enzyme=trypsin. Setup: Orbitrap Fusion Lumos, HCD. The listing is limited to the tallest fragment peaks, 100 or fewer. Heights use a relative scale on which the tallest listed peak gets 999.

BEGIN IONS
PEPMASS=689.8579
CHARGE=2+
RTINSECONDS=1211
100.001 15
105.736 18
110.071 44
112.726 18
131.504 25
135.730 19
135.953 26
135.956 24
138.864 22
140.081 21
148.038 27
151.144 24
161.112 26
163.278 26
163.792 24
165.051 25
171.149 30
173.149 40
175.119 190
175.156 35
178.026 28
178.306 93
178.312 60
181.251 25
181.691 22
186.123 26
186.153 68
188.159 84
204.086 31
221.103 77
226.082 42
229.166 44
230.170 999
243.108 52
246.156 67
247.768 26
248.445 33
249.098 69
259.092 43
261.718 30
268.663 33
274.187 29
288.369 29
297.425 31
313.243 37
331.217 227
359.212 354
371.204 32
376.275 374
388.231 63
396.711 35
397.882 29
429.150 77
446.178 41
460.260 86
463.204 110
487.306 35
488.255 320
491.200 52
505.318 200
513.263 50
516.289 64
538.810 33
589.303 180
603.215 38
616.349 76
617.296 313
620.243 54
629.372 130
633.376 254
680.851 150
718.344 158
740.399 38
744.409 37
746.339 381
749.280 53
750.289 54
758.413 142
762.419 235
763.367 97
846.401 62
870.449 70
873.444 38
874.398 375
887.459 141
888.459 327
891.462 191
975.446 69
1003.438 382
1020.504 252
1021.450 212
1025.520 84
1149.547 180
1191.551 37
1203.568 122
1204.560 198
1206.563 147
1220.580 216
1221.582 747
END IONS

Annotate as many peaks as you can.
376.275 = y1 +K[+229.1629] | 505.318 = y2 +E | 633.376 = y3 +Q | 762.419 = y4 +E | 891.462 = y5 +E | 1020.504 = y6 +E | 359.212 = b1 +[+229.1629]-E | 488.255 = b2 +E | 617.296 = b3 +E | 746.339 = b4 +E | 874.398 = b5 +Q | 1003.438 = b6 +E | 487.306 = y2-H2O | 616.349 = y3-NH3 | 744.409 = y4-H2O | 873.444 = y5-H2O | 331.217 = a1 | 460.260 = a2 | 589.303 = a3 | 718.344 = a4 | 846.401 = a5 | 975.446 = a6 | 680.851 = p-H2O 2+ | 230.170 = whole tag

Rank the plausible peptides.
[+229.1629]-EEEEQEK[+229.1629]
Conf.: near certain, 99%
Other contenders: none

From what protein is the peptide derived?
Caldesmon 1 (Cald1, E9QA15), residues 189 to 195.

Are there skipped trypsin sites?
None present.

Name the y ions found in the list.
y1, y2, y3, y4, y5 and y6.